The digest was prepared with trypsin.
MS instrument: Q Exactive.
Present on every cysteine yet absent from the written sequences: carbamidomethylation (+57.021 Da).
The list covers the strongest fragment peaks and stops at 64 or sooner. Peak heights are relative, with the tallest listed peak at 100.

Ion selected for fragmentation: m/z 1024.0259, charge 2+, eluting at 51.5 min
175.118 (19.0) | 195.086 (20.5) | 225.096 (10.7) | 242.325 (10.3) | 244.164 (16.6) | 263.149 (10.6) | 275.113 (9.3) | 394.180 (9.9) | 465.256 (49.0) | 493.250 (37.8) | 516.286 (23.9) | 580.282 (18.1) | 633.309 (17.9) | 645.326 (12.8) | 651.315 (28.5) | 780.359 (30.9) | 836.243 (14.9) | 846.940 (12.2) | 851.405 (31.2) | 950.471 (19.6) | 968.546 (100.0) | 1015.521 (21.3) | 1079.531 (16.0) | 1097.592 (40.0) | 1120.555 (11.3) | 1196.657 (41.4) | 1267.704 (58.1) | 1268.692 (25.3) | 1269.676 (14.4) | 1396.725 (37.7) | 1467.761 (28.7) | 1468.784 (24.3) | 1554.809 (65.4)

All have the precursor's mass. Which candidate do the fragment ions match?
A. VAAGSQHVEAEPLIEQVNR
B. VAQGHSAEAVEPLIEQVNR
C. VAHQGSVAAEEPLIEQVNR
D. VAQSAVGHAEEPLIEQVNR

The peptide is VAQGHSAEAVEPLIEQVNR (B).

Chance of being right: 0.99
Annotated peaks: y8 (968.546) | y14 (1554.809) | y11 (1267.704) | a5 (465.256) | y10 (1196.657) | y9 (1097.592) | b5 (493.250) | y12 (1396.725) | b9 (851.405) | b8 (780.359) | y13 (1467.761) | b7 (651.315) | y4 (516.286) | precursor-NH3^2 (1015.521) | internal-GH (195.086) | b10 (950.471) | y1 (175.118) | b6 (580.282) | b7-H2O (633.309) | y5 (645.326) | internal-HS (225.096) | internal-AQGH (394.180)